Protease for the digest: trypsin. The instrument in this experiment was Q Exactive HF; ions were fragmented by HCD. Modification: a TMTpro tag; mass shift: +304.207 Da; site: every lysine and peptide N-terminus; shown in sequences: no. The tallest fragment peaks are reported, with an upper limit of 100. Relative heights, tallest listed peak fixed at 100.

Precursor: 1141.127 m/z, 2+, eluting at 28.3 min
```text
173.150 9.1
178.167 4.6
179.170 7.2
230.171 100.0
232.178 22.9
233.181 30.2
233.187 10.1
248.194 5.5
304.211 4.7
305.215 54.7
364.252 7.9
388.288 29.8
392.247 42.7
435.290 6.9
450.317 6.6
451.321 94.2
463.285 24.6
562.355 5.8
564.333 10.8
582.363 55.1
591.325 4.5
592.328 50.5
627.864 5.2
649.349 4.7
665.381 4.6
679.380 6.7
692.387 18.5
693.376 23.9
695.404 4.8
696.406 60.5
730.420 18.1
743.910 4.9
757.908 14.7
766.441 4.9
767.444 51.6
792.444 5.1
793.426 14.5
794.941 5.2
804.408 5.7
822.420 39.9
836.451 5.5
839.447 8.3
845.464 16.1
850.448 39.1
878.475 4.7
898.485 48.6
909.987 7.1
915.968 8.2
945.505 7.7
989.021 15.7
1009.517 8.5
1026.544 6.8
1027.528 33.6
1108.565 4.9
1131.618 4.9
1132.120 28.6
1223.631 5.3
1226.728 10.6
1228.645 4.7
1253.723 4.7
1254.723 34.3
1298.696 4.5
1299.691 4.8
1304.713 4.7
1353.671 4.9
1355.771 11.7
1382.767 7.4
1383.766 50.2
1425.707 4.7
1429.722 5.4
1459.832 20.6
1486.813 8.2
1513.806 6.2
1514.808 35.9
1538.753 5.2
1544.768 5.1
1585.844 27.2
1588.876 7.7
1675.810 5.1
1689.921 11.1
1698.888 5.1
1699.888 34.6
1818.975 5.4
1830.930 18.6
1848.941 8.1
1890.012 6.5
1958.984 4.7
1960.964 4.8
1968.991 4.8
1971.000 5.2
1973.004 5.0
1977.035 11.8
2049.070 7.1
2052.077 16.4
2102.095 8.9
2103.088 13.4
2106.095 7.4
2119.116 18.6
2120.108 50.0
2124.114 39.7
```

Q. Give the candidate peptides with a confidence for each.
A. SAETEKEMANMK
ID confidence: 0.99

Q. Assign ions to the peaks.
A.
whole tag	305.215
a1	364.252
b1	392.247
a2	435.290
y1	451.321
b2	463.285
int. EK	562.355
a3	564.333
y2	582.363
b3	592.328
b6++	627.864
a4	665.381
y3-NH3	679.380
b7++	692.387
b4	693.376
y3	696.406
y7++	730.420
b8++	757.908
y4	767.444
int. ETEK	792.444
b9++	793.426
y8++	794.941
b5-H2O	804.408
b5	822.420
y9++	845.464
b10++	850.448
y5	898.485
y10++	909.987
b11++	915.968
y11++	945.505
y6-H2O	1009.517
y6	1027.528
p-H2O++	1132.120
a6	1226.728
b6	1254.723
a7	1355.771
b7	1383.766
y7	1459.832
a8	1486.813
b8	1514.808
b9	1585.844
y8	1588.876
y9	1689.921
b10	1699.888
y10	1818.975
b11	1830.930
y11	1890.012

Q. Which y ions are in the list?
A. y1, y2, y3, y4, y5, y6, y7, y8, y9, y10 and y11.

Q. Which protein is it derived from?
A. Myosin-4 (Myh4, Q5SX39), residues 846 to 857 (not unique: other genes encoding it, 2).

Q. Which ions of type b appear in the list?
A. b1, b2, b3, b4, b5, b6, b7, b8, b9, b10 and b11.